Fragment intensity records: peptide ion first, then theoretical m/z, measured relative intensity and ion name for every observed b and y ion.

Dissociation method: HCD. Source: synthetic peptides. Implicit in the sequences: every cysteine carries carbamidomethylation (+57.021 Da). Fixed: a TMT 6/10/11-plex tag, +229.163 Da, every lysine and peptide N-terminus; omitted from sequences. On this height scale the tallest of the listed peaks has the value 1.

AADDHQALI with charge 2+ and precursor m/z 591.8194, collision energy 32
<pre>
245.186=0.010 <y2>
370.182=0.130 <b5 2+>
434.212=0.760 <b6 2+>
469.730=1.000 <b7 2+>
487.271=0.060 <b3>
526.272=0.180 <b8 2+>
602.298=0.100 <b4>
739.357=0.120 <b5>
867.416=0.010 <b6>
</pre>

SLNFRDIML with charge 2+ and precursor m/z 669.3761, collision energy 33
<pre>
132.102=0.050 <y1>
263.142=0.190 <y2>
317.202=0.150 <b1>
424.253=0.180 <b5 2+>
430.286=0.130 <b2>
481.766=1.000 <b6 2+>
538.309=0.270 <b7 2+>
544.329=0.220 <b3>
603.829=0.520 <b8 2+>
691.398=0.130 <b4>
794.423=0.040 <y6>
908.466=0.090 <y7>
962.526=0.030 <b6>
1021.550=0.080 <y8>
</pre>

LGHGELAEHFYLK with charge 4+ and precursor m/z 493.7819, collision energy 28
<pre>
269.171=0.280 <b3 2+>
297.682=0.120 <b4 2+>
326.715=0.020 <y3 2+>
343.254=0.020 <b1>
362.203=0.330 <b5 2+>
376.276=0.560 <y1>
391.879=0.770 <b9 3+>
400.276=0.190 <b2>
418.745=0.170 <b6 2+>
440.901=0.440 <b10 3+>
454.264=0.240 <b7 2+>
468.779=0.090 <y5 2+>
489.360=1.000 <y2>
495.256=0.200 <b11 3+>
518.785=0.660 <b8 2+>
524.951=0.020 <y11 3+>
532.951=0.040 <b12 3+>
533.300=0.040 <y6 2+>
537.335=0.060 <b3>
568.819=0.080 <y7 2+>
587.314=0.690 <b9 2+>
594.356=0.020 <b4>
625.361=0.150 <y8 2+>
652.423=0.710 <y3>
660.849=0.070 <b10 2+>
689.882=0.040 <y9 2+>
718.393=0.200 <y10 2+>
723.399=0.030 <b5>
742.380=0.020 <b11 2+>
799.492=0.170 <y4>
836.483=0.010 <b6>
907.520=0.030 <b7>
936.550=0.010 <y5>
1036.562=0.150 <b8>
</pre>

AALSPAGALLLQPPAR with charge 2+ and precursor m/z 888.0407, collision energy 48
<pre>
175.119=0.260 <y1>
246.156=0.020 <y2>
301.207=0.970 <b1>
343.209=0.070 <y3>
372.244=1.000 <b2>
440.262=0.370 <y4>
485.328=0.330 <b3>
568.320=0.060 <y5>
572.361=0.260 <b4>
681.404=0.040 <y6>
740.450=0.020 <b6>
794.488=0.020 <y7>
797.472=0.100 <b7>
868.509=0.120 <b8>
907.572=0.010 <y8>
981.593=0.040 <b9>
1035.631=0.010 <y10>
1106.668=0.010 <y11>
1203.721=0.040 <y12>
1290.753=0.020 <y13>
</pre>

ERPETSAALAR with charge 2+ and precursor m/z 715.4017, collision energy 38
<pre>
175.119=1.000 <y1>
246.156=0.080 <y2>
359.213=0.160 <b1>
430.277=0.040 <y4>
458.248=0.020 <y9 2+>
465.248=0.040 <b6 2+>
500.767=0.170 <b7 2+>
501.314=0.020 <y5>
515.314=0.290 <b2>
536.285=0.780 <b8 2+>
588.346=0.060 <y6>
592.827=0.400 <b9 2+>
628.346=0.250 <b10 2+>
689.394=0.240 <y7>
741.409=0.130 <b4>
818.437=0.020 <y8>
915.489=0.550 <y9>
929.489=0.020 <b6>
1000.526=0.050 <b7>
1071.563=0.170 <b8>
1184.647=0.110 <b9>
1255.684=0.270 <b10>
</pre>

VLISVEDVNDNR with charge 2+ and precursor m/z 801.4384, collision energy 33
<pre>
175.119=0.120 <y1>
289.162=1.000 <y2>
329.239=0.550 <b1>
404.189=0.030 <y3>
442.323=0.430 <b2>
518.232=0.030 <y4>
555.407=0.280 <b3>
617.300=0.350 <y5>
642.439=0.120 <b4>
732.327=0.060 <y6>
741.507=0.070 <b5>
861.370=0.040 <y7>
870.550=0.060 <b6>
960.438=0.030 <y8>
985.577=0.180 <b7>
1047.470=0.130 <y9>
1084.645=0.030 <b8>
1160.554=0.080 <y10>
1198.688=0.010 <b9>
1273.638=0.100 <y11>
1313.715=0.080 <b10>
1427.758=0.010 <b11>
</pre>

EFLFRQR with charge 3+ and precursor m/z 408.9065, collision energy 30
<pre>
175.119=0.300 <y1>
230.143=0.020 <y3 2+>
303.178=0.200 <y2>
303.677=0.050 <y4 2+>
359.213=0.500 <b1>
360.219=0.110 <y5 2+>
433.753=0.390 <y6 2+>
459.279=0.020 <y3>
461.771=0.210 <b5 2+>
506.281=1.000 <b2>
525.800=0.120 <b6 2+>
606.347=0.030 <y4>
619.365=0.440 <b3>
719.431=0.010 <y5>
766.434=0.060 <b4>
866.500=0.020 <y6>
</pre>

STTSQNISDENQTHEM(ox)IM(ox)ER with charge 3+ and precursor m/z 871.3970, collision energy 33
<pre>
175.119=0.333 <y1>
304.162=0.133 <y2>
418.250=0.133 <b2>
451.197=0.267 <y3>
489.213=0.267 <y7 2+>
519.298=0.267 <b3>
539.736=0.200 <y8 2+>
564.281=0.133 <y4>
606.330=0.200 <b4>
660.787=0.133 <y10 2+>
711.316=0.200 <y5>
725.308=0.267 <y11 2+>
734.388=0.533 <b5>
826.338=0.200 <y13 2+>
840.359=0.333 <y6>
848.431=1.000 <b6>
886.916=0.200 <b14 2+>
951.437=0.533 <b15 2+>
961.515=0.733 <b7>
977.418=0.267 <y7>
1048.547=0.200 <b8>
1078.466=0.133 <y8>
1163.574=0.467 <b9>
1292.617=0.267 <b10>
1406.660=0.133 <b11>
</pre>

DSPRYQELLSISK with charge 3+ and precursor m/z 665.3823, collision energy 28
<pre>
343.195=0.230 <b4 2+>
345.197=0.506 <b1>
376.276=0.655 <y1>
424.727=0.057 <b5 2+>
432.229=0.138 <b2>
463.308=0.965 <y2>
488.756=0.092 <b6 2+>
553.277=0.563 <b7 2+>
573.850=0.034 <y8 2+>
576.392=0.356 <y3>
609.819=0.414 <b8 2+>
655.382=0.172 <y9 2+>
663.424=1.000 <y4>
666.361=0.494 <b9 2+>
709.878=0.506 <b10 2+>
766.420=0.138 <b11 2+>
776.508=0.448 <y5>
781.959=0.207 <y11 2+>
809.936=0.161 <b12 2+>
825.475=0.828 <y12 2+>
889.592=0.218 <y6>
1018.635=0.080 <y7>
1105.548=0.103 <b7>
1218.632=0.057 <b8>
1309.756=0.103 <y9>
1331.716=0.080 <b9>
1418.748=0.080 <b10>
1531.832=0.046 <b11>
</pre>

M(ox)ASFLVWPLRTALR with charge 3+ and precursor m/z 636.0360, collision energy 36
<pre>
175.119=1.000 <y1>
288.203=0.044 <y2>
359.240=0.067 <y3>
365.240=0.022 <y6 2+>
377.206=0.044 <b1>
413.767=0.200 <y7 2+>
460.288=0.133 <y4>
506.806=0.178 <y8 2+>
535.275=0.067 <b3>
556.340=0.089 <y9 2+>
612.882=0.067 <y10 2+>
616.389=0.022 <y5>
682.343=0.333 <b4>
686.417=0.267 <y11 2+>
729.933=0.222 <y12 2+>
765.451=0.911 <y13 2+>
795.427=0.378 <b5>
809.952=0.089 <b12 2+>
826.526=0.222 <y7>
866.495=0.133 <b13 2+>
894.496=0.311 <b6>
1012.605=0.111 <y8>
1080.575=0.044 <b7>
1111.673=0.044 <y9>
</pre>

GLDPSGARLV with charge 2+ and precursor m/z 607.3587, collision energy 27
<pre>
231.170=0.010 <y2>
287.192=0.010 <b1>
400.276=0.020 <b2>
492.277=0.080 <b8 2+>
515.303=1.000 <b3>
548.819=0.040 <b9 2+>
699.415=0.830 <y7>
</pre>

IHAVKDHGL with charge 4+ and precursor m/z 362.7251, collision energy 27
<pre>
132.102=0.430 <y1>
189.123=0.320 <y2>
240.660=0.680 <b2 2+>
276.179=0.150 <b3 2+>
326.182=0.110 <y3>
336.564=0.120 <b5 3+>
343.254=0.770 <b1>
369.215=0.130 <y8 3+>
374.906=1.000 <b6 3+>
399.737=0.200 <y5 2+>
420.592=0.250 <b7 3+>
439.599=0.380 <b8 3+>
449.271=0.360 <y6 2+>
480.313=0.380 <b2>
484.790=0.760 <y7 2+>
504.342=0.120 <b5 2+>
551.350=0.100 <b3>
561.855=0.670 <b6 2+>
</pre>

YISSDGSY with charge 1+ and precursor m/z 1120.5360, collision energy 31
<pre>
182.081=0.010 <y1>
269.113=0.010 <y2>
393.234=1.000 <b1>
506.318=0.660 <b2>
528.194=0.010 <y5>
593.350=0.370 <b3>
680.382=0.140 <b4>
728.310=0.020 <y7>
795.409=0.920 <b5>
852.430=0.200 <b6>
939.462=0.220 <b7>
</pre>